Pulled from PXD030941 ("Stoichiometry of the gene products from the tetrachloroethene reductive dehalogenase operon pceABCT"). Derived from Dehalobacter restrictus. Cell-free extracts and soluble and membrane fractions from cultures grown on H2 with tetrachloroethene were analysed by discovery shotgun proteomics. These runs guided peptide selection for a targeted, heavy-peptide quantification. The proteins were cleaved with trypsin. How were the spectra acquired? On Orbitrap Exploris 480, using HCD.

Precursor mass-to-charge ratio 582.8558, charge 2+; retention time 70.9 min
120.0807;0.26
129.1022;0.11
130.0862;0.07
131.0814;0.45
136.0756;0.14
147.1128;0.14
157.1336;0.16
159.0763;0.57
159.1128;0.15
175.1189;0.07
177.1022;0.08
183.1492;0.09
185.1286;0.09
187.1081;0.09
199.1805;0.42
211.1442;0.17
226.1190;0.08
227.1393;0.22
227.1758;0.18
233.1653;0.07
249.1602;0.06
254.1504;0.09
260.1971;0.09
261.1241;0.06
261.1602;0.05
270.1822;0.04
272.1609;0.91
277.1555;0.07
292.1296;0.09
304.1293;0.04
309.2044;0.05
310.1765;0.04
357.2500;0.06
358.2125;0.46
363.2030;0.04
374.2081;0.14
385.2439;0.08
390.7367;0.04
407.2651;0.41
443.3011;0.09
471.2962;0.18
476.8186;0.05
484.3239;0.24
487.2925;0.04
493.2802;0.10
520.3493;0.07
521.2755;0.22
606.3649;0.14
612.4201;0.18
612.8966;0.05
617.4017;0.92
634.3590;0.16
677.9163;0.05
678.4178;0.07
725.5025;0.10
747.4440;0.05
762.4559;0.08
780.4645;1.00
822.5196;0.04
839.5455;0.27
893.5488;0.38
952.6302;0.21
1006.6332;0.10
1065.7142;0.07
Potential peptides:
#1 SALIYPIFIK, 99%
PTMs: none
Formula: C59H93N11O13
Bond coverage: 8 of 9
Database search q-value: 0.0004
Source protein: Delta-aminolevulinic acid dehydratase (hemB, A0A857DNQ7)
Residues: 27-36
Species: Dehalobacter restrictus
Ion assignments: {"imm(F)": 120.0807, "y1-H2O": 129.1022, "y1-NH3": 130.0862, "a2": 131.0814, "imm(Y)": 136.0756, "y1": 147.1128, "int(AL-CO)": 157.1336, "b2": 159.0763, "int(PI-CO)": 183.1492, "int(AL)": 185.1286, "int(LI-CO)": 199.1805, "int(PI)": 211.1442, "int(LI)": 227.1758, "int(IF-CO)": 233.1653, "int(IY-CO)": 249.1602, "b3-H2O": 254.1504, "y2": 260.1971, "int(YP)": 261.1241, "int(IF)": 261.1602, "b3": 272.1609, "int(IY)": 277.1555, "y5^2": 309.2044, "a4": 357.2500, "int(PIF)": 358.2125, "int(IYP)": 374.2081, "b4": 385.2439, "y6^2": 390.7367, "y3": 407.2651, "int(PIFI)": 471.2962, "int(LIYP)": 487.2925, "y4": 520.3493, "int(YPIF)": 521.2755, "y5": 617.4017, "y6": 780.4645, "y7": 893.5488, "y8": 1006.6332}
Likely also present: VSGFMGTLLNIKPVIR (3+), giving y1 175.1189, b2 187.1081, y4 484.3239, y5 612.4201, y6 725.5025, y7 839.5455, y8 952.6302, y9 1065.7142